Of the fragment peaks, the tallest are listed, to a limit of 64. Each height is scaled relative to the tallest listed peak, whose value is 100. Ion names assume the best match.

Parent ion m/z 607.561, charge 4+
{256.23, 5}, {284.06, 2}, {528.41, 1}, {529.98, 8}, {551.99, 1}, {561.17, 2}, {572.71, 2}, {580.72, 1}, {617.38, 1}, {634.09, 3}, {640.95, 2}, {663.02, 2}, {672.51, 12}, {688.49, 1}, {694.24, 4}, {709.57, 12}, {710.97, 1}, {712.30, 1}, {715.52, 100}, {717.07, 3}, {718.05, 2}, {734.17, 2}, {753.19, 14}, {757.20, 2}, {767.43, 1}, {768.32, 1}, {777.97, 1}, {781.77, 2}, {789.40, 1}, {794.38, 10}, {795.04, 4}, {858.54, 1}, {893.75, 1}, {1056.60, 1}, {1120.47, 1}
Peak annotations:
561.17  y9++
717.07  y12++
794.38  y14++
529.98  y14+++
572.71  y15+++
634.09  y17+++
672.51  y18+++
715.52  y19+++
753.19  y20+++
284.06  b2+
709.57  y19-H2O+++
256.23  a2+
Top hit: (cam)-LIEDLAKPGAELPEEDEAM(ox)KR (fair)
Neutral mass: 2426.215 Da

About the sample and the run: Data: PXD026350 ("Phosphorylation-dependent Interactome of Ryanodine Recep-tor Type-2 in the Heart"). The sample material stems from Mus musculus. Sample conditions: material: heart ventricle lysate. The proteins underwent trypsin digestion. The measurements used LTQ Orbitrap Discovery as the mass spectrometer and CID for fragmentation. Fragment masses are of low resolution, good to about 0.5 m/z.